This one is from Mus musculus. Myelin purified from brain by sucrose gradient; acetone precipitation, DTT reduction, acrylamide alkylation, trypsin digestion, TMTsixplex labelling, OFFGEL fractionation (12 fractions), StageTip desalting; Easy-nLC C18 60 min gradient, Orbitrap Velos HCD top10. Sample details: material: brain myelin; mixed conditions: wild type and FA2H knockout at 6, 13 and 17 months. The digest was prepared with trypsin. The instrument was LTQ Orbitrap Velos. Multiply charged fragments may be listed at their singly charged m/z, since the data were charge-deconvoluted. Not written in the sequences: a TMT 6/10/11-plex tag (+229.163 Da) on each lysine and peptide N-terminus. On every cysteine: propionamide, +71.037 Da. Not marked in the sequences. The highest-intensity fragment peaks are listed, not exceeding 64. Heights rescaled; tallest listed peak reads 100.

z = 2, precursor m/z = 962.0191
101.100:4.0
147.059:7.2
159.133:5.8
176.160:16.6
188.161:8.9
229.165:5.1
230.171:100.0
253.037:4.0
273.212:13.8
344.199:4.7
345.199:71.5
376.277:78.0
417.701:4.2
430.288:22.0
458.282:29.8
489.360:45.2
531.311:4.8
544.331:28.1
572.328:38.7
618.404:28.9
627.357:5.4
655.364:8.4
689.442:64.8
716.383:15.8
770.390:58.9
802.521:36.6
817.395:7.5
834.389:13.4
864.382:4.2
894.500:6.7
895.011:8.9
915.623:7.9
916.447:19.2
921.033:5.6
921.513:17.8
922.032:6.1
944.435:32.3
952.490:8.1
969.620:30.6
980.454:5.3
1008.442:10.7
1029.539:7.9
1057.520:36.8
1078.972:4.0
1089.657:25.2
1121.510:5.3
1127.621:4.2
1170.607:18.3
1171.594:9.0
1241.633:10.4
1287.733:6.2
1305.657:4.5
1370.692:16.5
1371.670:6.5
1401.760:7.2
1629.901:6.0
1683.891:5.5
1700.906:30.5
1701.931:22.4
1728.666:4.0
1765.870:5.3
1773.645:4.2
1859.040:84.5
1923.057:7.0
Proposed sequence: DLNM(ox)DCIIAEIK 99%
Mods: oxidation on M4
Precursor mass error: -1.2 ppm
Explained intensity: 63%
Bond coverage: 10 of 11
Precursor neutral mass: 1922.024 Da
Order not shown by the fragments: M4-D5
Annotation: 230.171 cleaved tag; 345.199 b1; 376.277 y1; 430.288 a2; 458.282 b2; 489.360 y2; 544.331 a3; 572.328 b3; 618.404 y3; 655.364 b4-CH4SO; 689.442 y4; 770.390 b5-CH4SO; 802.521 y5; 834.389 b5; 944.435 b6-CH4SO; 1008.442 b6; 1057.520 b7-CH4SO; 1089.657 y7; 1121.510 b7; 1170.607 b8-CH4SO; 1370.692 b10-CH4SO; 1401.760 y10-CH4SO